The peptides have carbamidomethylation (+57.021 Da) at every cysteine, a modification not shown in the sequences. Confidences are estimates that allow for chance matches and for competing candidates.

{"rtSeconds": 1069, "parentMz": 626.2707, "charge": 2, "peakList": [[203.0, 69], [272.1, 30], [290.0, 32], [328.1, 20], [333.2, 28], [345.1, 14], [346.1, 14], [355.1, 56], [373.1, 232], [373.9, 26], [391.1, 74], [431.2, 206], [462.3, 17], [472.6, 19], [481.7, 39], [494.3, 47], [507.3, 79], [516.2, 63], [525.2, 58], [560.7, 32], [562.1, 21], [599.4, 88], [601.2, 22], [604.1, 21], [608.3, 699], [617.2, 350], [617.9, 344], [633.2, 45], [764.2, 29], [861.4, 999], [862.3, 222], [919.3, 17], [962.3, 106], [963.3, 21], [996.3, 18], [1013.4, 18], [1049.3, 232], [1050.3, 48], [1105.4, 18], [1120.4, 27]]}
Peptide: MASTPMGNEGEK [near certain]
Modified residues: none
Calculated monoisotopic mass: 1250.5271 Da
Mass error: -0.2 ppm
Bond coverage: 8 of 11
Observed mass: 1250.527 Da
Residues whose order the peaks leave open: G7-E9, G10-E11
Annotation: 861.4 [y8]; 617.2 [parent-H2O++]; 373.1 [b4-H2O]; 1049.3 [y10]; 862.3 [y8 isotope]; 431.2 [y8++]; 962.3 [y9]; 391.1 [b4]; 203.0 [b2]; 516.2 [y10-H2O++]; 525.2 [y10++]; 1050.3 [y10 isotope]; 633.2 [y6]; 481.7 [y9++]; 290.0 [b3]; 560.7 [y11++]; 272.1 [b3-H2O]; 764.2 [y7]; 333.2 [y3]; 1120.4 [y11]; 373.9 [b4-H2O isotope]; 601.2 [b6-H2O]; 963.3 [y9 isotope]; 1105.4 [b11]; 919.3 [b9]

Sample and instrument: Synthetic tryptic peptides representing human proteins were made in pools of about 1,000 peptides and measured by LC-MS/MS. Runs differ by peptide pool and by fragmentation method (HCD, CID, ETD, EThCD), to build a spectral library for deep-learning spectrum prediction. Sample conditions: run type: standard; material: synthetic tryptic peptide pool. Data were collected with CID fragmentation on Orbitrap Fusion ETD. MS2 resolution: low (0.5 m/z tolerance). Source: synthetic peptides.